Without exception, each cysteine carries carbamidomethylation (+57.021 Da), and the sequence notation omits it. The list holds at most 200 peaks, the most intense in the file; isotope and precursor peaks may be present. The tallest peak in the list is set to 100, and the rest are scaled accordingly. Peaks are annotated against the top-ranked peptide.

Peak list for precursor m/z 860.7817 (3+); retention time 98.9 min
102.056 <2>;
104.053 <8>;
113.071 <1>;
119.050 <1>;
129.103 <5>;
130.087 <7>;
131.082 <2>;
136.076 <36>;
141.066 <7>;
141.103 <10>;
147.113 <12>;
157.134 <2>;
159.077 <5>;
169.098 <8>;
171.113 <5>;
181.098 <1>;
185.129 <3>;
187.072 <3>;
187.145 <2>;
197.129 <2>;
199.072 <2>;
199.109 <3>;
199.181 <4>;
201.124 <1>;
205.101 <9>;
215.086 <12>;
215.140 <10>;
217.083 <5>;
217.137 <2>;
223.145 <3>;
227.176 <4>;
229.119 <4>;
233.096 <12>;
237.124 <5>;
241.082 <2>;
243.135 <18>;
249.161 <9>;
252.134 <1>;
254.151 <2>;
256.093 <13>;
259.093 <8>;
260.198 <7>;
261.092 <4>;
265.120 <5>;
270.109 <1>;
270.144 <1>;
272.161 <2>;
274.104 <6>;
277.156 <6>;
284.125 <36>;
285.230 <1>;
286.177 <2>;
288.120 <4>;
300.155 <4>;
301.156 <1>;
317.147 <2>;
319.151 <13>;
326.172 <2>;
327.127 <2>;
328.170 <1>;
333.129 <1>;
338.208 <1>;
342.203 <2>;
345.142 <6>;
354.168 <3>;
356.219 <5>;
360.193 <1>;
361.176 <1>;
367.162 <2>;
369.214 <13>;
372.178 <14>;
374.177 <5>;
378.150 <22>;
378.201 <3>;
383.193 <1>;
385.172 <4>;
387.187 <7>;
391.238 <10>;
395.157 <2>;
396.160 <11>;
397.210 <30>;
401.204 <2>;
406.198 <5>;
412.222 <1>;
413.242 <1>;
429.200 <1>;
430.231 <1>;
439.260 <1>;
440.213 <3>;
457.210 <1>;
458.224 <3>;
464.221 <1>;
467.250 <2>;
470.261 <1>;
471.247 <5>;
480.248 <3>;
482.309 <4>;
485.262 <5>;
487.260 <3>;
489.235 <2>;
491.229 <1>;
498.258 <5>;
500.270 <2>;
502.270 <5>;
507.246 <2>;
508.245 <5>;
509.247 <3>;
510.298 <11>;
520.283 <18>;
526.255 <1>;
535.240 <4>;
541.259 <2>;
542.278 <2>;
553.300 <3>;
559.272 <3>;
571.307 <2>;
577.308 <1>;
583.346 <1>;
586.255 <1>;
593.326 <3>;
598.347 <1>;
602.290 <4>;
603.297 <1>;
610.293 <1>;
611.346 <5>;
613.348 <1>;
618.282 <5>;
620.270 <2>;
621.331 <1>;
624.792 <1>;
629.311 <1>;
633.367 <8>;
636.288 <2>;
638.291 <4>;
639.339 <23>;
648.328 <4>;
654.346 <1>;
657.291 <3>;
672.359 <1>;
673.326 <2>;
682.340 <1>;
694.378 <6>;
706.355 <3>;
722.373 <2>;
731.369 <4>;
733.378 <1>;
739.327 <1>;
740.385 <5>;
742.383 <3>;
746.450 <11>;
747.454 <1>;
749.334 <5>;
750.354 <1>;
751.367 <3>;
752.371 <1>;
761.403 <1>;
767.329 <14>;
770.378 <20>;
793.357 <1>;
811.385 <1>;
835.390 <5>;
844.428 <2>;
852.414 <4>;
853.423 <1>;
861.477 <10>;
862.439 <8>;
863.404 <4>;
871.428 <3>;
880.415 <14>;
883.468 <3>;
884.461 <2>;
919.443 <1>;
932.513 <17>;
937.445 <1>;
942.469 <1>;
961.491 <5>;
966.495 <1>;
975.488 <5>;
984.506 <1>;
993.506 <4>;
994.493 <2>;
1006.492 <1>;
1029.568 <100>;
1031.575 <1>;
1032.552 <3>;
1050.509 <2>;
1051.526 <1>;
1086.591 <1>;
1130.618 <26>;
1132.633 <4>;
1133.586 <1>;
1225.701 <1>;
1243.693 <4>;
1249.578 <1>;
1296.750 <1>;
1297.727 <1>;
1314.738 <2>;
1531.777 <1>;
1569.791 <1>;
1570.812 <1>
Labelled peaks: 147.113 y1 +K; 260.198 y2 +I; 391.238 y3 +M; 520.283 y4 +E; 633.367 y5 +I; 746.450 y6 +L; 932.513 y8 +AD; 1029.568 y9 +P; 1130.618 y10 +T; 1243.693 y11 +L; 1314.738 y12 +A; 233.096 b2 +MT; 396.160 b3 +Y; 638.291 b5 +LE; 767.329 b6 +E; 880.415 b7 +L; 993.506 b8 +L; 129.103 y1-H2O; 130.087 y1-NH3; 502.270 y4-H2O; 252.134 y4-NH3 2+; 1225.701 y11-H2O; 613.348 y11-H2O 2+; 1570.812 y15-NH3; 215.086 b2-H2O; 378.150 b3-H2O; 491.229 b4-H2O; 975.488 b8-H2O; 205.101 a2; 610.293 a5; 852.414 a7; 131.082 internal GT-CO; 141.066 internal GT-H2O; 141.103 internal PA-CO; 157.134 internal AL-CO; 159.077 internal GT; 169.098 internal PA; 171.113 internal LG; 181.098 internal TP-H2O; 185.129 internal AL; 187.072 internal DA; 187.145 internal LT-CO; 197.129 internal LT-H2O; 199.072 internal TD-H2O; 199.109 internal TP; 199.181 internal LL-CO; 201.124 internal DL-CO; 215.140 internal LT; 217.083 internal TD; 227.176 internal LL; 229.119 internal DL; 237.124 internal TY-CO; 241.082 internal EE-H2O; 243.135 internal LE; 249.161 internal YL-CO; 254.151 internal LGT-H2O; 256.093 internal GTD-H2O; 259.093 internal EE; 261.092 internal EM; 265.120 internal TY; 270.109 internal TDA-H2O; 270.144 internal TPA; 272.161 internal LGT; 274.104 internal GTD; 277.156 internal YL; 284.125 internal PAD; 286.177 internal ALT; 288.120 internal TDA; 300.155 internal DAL; 338.208 internal ELL-H2O; 342.203 internal DLI; 345.142 internal GTDA; 354.168 internal LEE-H2O; 356.219 internal ELL; 360.193 internal TYL-H2O; 372.178 internal LEE; 374.177 internal IEM; 378.201 internal TYL; 385.172 internal TPAD; 387.187 internal LGTD; 397.210 internal PADL; 401.204 internal TDAL; 406.198 internal YLE; 413.242 internal ELLG; 471.247 internal DLIE; 485.262 internal LEEL; 487.260 internal LIEM; 507.246 internal TYLE; 535.240 internal YLEE; 639.339 internal PADLIE; 102.056 imm E; 104.053 imm M; 136.076 imm Y; 301.156 internal DAL M+1; 747.454 y6 M+1; 853.423 a7 M+1
Rank 1: MTYLEELLGTDALTPADLIEMIK
Match confidence: 99%
Source protein: MinD/ParA family protein (FUT82_06140, A0A0B7GVC9)
Residues: 329-351
Precursor neutral mass: 2579.323 Da
Residues the ladder does not order: M1-T2, L4-E5, G9-D11, A16-D17

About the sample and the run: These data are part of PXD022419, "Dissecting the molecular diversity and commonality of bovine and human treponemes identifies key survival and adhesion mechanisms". Sample details: material: cell pellet. Peptides were generated by digestion with trypsin. For these measurements the instrument was Q Exactive.